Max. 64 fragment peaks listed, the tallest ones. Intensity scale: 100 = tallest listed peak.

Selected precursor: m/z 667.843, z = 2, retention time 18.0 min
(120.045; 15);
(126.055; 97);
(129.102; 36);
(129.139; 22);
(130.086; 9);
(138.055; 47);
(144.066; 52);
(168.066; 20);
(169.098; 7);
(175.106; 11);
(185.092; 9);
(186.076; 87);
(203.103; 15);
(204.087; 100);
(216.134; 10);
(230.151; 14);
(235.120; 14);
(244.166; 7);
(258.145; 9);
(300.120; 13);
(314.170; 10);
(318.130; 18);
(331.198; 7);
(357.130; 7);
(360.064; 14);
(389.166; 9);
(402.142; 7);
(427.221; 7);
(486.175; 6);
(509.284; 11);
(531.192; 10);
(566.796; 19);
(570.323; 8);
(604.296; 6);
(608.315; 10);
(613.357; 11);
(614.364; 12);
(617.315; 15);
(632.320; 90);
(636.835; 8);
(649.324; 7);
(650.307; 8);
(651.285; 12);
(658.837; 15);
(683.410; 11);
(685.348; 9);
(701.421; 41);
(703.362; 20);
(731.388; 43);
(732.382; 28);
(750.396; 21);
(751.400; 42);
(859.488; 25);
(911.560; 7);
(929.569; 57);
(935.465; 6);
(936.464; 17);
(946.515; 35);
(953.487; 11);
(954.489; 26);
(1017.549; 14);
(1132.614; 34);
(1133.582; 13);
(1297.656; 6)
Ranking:
1. TTDASKVPRQMT [99%]
Modifications: none
Monoisotopic mass: 1333.6660 Da
Share of listed intensity explained: 28%
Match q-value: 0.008
Protein: 40S ribosomal protein S10-like (LOC103519819, Q0PXY1)
Position in protein: 97-108
Organism: Diaphorina citri
Order not fixed by the main ion series: P8-M11
What each peak is:
632.320  y5
731.388  y6
946.515  y8
859.488  y7
703.362  b7
566.796  y10^2
318.130  b3
658.837  precursor-18^2
203.103  b2
617.315  y11^2
1017.549  y9
300.120  b3-18
509.284  y9^2
175.106  a2
608.315  b11^2
389.166  b4
185.092  b2-18
685.348  b7-18
604.296  b6

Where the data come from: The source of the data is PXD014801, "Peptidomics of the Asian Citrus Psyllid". The biological source of the sample is Diaphorina citri. Protease: none. Measurements were performed with Orbitrap Fusion Lumos as the instrument.